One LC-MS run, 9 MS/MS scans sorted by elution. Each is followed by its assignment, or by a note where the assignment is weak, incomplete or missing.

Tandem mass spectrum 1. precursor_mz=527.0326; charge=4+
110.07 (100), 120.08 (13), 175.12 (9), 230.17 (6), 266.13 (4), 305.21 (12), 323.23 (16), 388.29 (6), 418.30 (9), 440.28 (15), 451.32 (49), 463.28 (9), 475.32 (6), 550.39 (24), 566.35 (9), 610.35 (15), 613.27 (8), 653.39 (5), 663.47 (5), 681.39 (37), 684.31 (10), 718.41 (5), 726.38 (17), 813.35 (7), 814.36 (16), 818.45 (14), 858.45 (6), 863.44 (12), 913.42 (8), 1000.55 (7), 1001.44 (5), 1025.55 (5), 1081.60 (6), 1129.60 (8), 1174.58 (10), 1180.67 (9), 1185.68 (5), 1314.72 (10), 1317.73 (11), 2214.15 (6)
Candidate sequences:
  [TMTpro]-GTFAHLS[Dehydrated]ELHC[Carbamidomethyl]DK[TMTpro] (prob. 0.60)
  [TMTpro]-GTFAHLSE[Dehydrated]LHC[Carbamidomethyl]DK[TMTpro] (prob. 0.25)
Assigned peaks under the best match:
110.07 100 imm H
120.08 13 imm F
175.12 9 none
230.17 6 none
266.13 4 none
305.21 12 tag ion
323.23 16 none
388.29 6 none
418.30 9 none
440.28 15 none
451.32 49 y1
463.28 9 b2
475.32 6 none
550.39 24 none
566.35 9 y2
610.35 15 b3
613.27 8 none
653.39 5 a4
663.47 5 none
681.39 37 b4
684.31 10 none
718.41 5 none
726.38 17 y3
813.35 7 none
814.36 16 none
818.45 14 b5
858.45 6 none
863.44 12 y4
913.42 8 none
1000.55 7 b7
1001.44 5 none
1025.55 5 none
1081.60 6 none
1129.60 8 b8
1174.58 10 y7
1180.67 9 none
1185.68 5 none
1314.72 10 none
1317.73 11 none
2214.15 6 none

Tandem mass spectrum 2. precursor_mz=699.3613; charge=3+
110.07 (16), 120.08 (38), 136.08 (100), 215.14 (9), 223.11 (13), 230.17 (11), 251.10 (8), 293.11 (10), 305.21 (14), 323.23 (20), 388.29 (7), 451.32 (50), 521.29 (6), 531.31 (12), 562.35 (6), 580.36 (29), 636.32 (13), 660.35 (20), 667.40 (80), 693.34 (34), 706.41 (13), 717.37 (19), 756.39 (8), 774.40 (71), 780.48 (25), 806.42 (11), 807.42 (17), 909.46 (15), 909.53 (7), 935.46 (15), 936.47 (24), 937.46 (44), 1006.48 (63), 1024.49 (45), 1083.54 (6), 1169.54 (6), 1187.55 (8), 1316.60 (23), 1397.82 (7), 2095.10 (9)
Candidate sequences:
  [TMTpro]-PEEGGYSYEISEK[TMTpro] (prob. 0.99)
Assigned peaks:
110.07 16 none
120.08 38 none
136.08 100 imm Y
215.14 9 none
223.11 13 internal-YS-CO
230.17 11 none
251.10 8 internal-YS
293.11 10 internal-YE
305.21 14 tag ion
323.23 20 none
388.29 7 none
451.32 50 y1
521.29 6 none
531.31 12 b2
562.35 6 y2-H2O
580.36 29 y2
636.32 13 none
660.35 20 b3
667.40 80 y3
693.34 34 none
706.41 13 none
717.37 19 b4
756.39 8 b5-H2O
774.40 71 b5
780.48 25 y4
806.42 11 none
807.42 17 none
909.46 15 a6
909.53 7 y5
935.46 15 none
936.47 24 none
937.46 44 b6
1006.48 63 b7-H2O
1024.49 45 b7
1083.54 6 none
1169.54 6 b8-H2O
1187.55 8 b8
1316.60 23 b9
1397.82 7 none
2095.10 9 none

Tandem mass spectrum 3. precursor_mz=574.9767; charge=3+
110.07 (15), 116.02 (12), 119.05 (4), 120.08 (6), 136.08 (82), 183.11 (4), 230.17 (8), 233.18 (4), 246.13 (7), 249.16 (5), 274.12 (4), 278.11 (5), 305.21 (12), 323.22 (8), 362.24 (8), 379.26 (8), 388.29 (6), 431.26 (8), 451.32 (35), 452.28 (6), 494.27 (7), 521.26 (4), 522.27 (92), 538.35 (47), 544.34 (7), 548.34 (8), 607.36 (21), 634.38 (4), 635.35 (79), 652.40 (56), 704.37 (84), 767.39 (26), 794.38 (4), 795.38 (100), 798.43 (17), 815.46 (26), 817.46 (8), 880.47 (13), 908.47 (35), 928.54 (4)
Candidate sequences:
  [TMTpro]-GC[Carbamidomethyl]LC[Carbamidomethyl]LYNSK[TMTpro] (prob. 0.99)
Assigned peaks:
110.07 15 none
116.02 12 none
119.05 4 none
120.08 6 none
136.08 82 imm Y
183.11 4 none
230.17 8 none
233.18 4 none
246.13 7 internal-C[Carbamidomethyl]L-CO
249.16 5 none
274.12 4 internal-C[Carbamidomethyl]L
278.11 5 internal-YN
305.21 12 tag ion
323.22 8 none
362.24 8 b1
379.26 8 none
388.29 6 none
431.26 8 none
451.32 35 y1
452.28 6 none
494.27 7 a2
521.26 4 none
522.27 92 b2
538.35 47 y2
544.34 7 none
548.34 8 none
607.36 21 a3
634.38 4 y3-H2O
635.35 79 b3
652.40 56 y3
704.37 84 none
767.39 26 a4
794.38 4 none
795.38 100 b4
798.43 17 y4-NH3
815.46 26 y4
817.46 8 none
880.47 13 a5
908.47 35 b5
928.54 4 y5

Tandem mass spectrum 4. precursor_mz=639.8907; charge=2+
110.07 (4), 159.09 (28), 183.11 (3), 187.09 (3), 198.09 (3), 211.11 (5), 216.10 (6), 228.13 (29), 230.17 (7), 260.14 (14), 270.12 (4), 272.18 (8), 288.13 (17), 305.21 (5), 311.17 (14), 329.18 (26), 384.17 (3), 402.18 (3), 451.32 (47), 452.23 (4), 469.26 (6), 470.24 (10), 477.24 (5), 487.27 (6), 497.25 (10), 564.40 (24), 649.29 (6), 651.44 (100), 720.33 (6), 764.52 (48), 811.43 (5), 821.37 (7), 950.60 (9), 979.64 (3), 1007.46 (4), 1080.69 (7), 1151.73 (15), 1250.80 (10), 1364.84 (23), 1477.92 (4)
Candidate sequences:
  LNTWISLK[TMTpro] (prob. 0.99)
Assigned peaks:
110.07 4 none
159.09 28 imm W
183.11 3 none
187.09 3 none
198.09 3 internal-NT-H2O
211.11 5 b2-NH3
216.10 6 internal-NT
228.13 29 b2
230.17 7 none
260.14 14 internal-TW-CO
270.12 4 internal-TW-H2O
272.18 8 none
288.13 17 internal-TW
305.21 5 tag ion
311.17 14 b3-H2O
329.18 26 b3
384.17 3 internal-NTW-H2O
402.18 3 internal-NTW
451.32 47 y1
452.23 4 none
469.26 6 none
470.24 10 none
477.24 5 none
487.27 6 none
497.25 10 b4-H2O
564.40 24 y2
649.29 6 none
651.44 100 y3
720.33 6 none
764.52 48 y4
811.43 5 b7-NH3
821.37 7 none
950.60 9 y5
979.64 3 none
1007.46 4 none
1080.69 7 none
1151.73 15 none
1250.80 10 none
1364.84 23 none
1477.92 4 none

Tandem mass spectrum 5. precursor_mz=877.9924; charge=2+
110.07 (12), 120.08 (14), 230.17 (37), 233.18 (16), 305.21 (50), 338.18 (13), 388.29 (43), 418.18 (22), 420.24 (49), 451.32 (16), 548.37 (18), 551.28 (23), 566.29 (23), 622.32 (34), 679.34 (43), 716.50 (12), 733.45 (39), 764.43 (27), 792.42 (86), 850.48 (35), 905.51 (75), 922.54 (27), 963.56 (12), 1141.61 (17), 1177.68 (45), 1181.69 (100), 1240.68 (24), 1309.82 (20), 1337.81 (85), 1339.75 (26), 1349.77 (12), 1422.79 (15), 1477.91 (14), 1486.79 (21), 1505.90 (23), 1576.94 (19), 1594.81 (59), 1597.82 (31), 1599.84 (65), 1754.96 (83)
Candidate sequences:
  [TMTpro]-DMAGLLK[TMTpro]PAAC[Carbamidomethyl] (prob. 0.99)
Assigned peaks:
110.07 12 none
120.08 14 none
230.17 37 none
233.18 16 none
305.21 50 tag ion
338.18 13 none
388.29 43 none
418.18 22 y4
420.24 49 b1
451.32 16 none
548.37 18 none
551.28 23 b2
566.29 23 none
622.32 34 b3
679.34 43 b4
716.50 12 internal-GLLK[TMTpro]
733.45 39 none
764.43 27 a5
792.42 86 b5
850.48 35 y5
905.51 75 b6
922.54 27 none
963.56 12 y6
1141.61 17 none
1177.68 45 none
1181.69 100 none
1240.68 24 none
1309.82 20 a7
1337.81 85 b7
1339.75 26 none
1349.77 12 none
1422.79 15 none
1477.91 14 a9
1486.79 21 none
1505.90 23 b9
1576.94 19 b10
1594.81 59 none
1597.82 31 none
1599.84 65 none
1754.96 83 none

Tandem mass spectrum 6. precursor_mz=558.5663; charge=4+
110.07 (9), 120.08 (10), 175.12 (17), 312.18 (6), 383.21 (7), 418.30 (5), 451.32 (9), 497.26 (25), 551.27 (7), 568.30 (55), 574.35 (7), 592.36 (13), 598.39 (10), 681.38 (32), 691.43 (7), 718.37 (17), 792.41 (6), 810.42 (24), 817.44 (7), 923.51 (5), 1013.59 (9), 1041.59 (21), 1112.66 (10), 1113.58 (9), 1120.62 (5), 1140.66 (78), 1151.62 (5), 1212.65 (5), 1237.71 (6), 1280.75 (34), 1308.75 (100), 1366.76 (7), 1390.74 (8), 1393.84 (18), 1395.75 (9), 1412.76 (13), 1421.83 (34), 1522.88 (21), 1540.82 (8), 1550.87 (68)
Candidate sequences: not identified

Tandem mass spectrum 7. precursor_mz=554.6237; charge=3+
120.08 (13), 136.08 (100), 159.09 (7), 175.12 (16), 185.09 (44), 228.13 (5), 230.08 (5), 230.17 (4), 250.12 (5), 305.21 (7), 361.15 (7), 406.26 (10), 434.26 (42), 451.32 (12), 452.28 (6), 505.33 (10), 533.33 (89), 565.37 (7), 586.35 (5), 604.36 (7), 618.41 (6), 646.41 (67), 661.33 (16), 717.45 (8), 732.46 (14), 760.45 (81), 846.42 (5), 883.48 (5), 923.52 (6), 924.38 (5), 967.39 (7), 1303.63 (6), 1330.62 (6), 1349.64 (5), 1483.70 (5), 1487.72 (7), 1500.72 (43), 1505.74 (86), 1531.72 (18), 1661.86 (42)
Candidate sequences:
  [TMTpro]-FLIWDTAGQER + a sodium ion in place of a proton (+21.982 Da) (site open) (prob. 0.40)
Assigned peaks:
120.08 13 imm F
136.08 100 none
159.09 7 imm W
175.12 16 y1
185.09 44 none
228.13 5 none
230.08 5 none
230.17 4 none
250.12 5 none
305.21 7 tag ion
361.15 7 none
406.26 10 none
434.26 42 none
451.32 12 none
452.28 6 b1
505.33 10 none
533.33 89 none
565.37 7 b2
586.35 5 none
604.36 7 none
618.41 6 none
646.41 67 none
661.33 16 y6
717.45 8 none
732.46 14 none
760.45 81 none
846.42 5 none
883.48 5 none
923.52 6 none
924.38 5 none
967.39 7 y8-NH3
1303.63 6 none
1330.62 6 none
1349.64 5 none
1483.70 5 none
1487.72 7 none
1500.72 43 none
1505.74 86 none
1531.72 18 none
1661.86 42 precursor

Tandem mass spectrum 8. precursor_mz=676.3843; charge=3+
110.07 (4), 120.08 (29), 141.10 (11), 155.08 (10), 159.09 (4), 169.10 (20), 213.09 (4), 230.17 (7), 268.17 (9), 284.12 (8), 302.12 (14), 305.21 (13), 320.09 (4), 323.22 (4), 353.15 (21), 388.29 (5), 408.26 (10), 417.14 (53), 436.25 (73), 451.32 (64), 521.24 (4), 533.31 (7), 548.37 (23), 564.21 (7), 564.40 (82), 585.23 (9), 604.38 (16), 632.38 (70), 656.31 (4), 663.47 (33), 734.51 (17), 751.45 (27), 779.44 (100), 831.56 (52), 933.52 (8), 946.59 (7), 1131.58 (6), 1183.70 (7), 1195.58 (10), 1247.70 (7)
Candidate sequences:
  [TMTpro]-MPVFPGM[Oxidation]DPAVLK[TMTpro] picked at isotope +1 (prob. 0.95)
Assigned peaks:
110.07 4 none
120.08 29 imm F
141.10 11 internal-PA-CO
155.08 10 internal-PG
159.09 4 none
169.10 20 internal-PA
213.09 4 internal-DP
230.17 7 none
268.17 9 internal-PAV
284.12 8 internal-DPA
302.12 14 internal-PGM[Oxidation]
305.21 13 tag ion
320.09 4 internal-GM[Oxidation]D
323.22 4 none
353.15 21 none
388.29 5 none
408.26 10 a1
417.14 53 internal-PGM[Oxidation]D
436.25 73 b1
451.32 64 y1
521.24 4 none
533.31 7 b2
548.37 23 none
564.21 7 none
564.40 82 y2
585.23 9 internal-PGM[Oxidation]DPA
604.38 16 a3
632.38 70 b3
656.31 4 none
663.47 33 y3
734.51 17 y4
751.45 27 a4
779.44 100 b4
831.56 52 y5
933.52 8 b6
946.59 7 y6
1131.58 6 b8-CH4SO
1183.70 7 y9-CH4SO
1195.58 10 b8
1247.70 7 y9

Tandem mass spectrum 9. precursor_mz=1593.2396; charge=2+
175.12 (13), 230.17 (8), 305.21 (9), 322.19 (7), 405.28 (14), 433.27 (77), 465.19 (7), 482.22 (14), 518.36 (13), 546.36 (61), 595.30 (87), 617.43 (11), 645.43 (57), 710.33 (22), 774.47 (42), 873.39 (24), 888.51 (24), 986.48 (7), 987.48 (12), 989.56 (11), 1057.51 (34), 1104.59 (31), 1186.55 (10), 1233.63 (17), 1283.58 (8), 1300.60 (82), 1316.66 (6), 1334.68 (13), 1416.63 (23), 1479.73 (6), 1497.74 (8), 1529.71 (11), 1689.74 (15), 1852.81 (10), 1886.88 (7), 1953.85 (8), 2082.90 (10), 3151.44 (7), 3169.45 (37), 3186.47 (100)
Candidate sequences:
  [TMTpro]-QLVENTDETYC[Carbamidomethyl]IDNEALYDIC[Carbamidomethyl]FR (prob. 0.99)
Assigned peaks:
175.12 13 y1
230.17 8 none
305.21 9 tag ion
322.19 7 y2
405.28 14 a1
433.27 77 b1
465.19 7 y3-NH3
482.22 14 y3
518.36 13 a2
546.36 61 b2
595.30 87 y4
617.43 11 a3
645.43 57 b3
710.33 22 y5
774.47 42 b4
873.39 24 y6
888.51 24 b5
986.48 7 y7
987.48 12 none
989.56 11 b6
1057.51 34 y8
1104.59 31 b7
1186.55 10 y9
1233.63 17 b8
1283.58 8 y10-NH3
1300.60 82 y10
1316.66 6 b9-H2O
1334.68 13 b9
1416.63 23 none
1479.73 6 b10-H2O
1497.74 8 b10
1529.71 11 none
1689.74 15 none
1852.81 10 none
1886.88 7 none
1953.85 8 none
2082.90 10 none
3151.44 7 none
3169.45 37 none
3186.47 100 none

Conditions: The sample originates from Rattus norvegicus. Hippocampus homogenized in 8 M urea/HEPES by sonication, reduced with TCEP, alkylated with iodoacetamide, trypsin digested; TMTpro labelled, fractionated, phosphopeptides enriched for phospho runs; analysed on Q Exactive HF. Recorded for this sample: material: hippocampus; time: young adult (8 weeks old at start); tmt mix: ethanol gavage and water gavage rats; fraction: 13. Enzyme used for proteolysis: trypsin. The spectra were recorded on Q Exactive HF.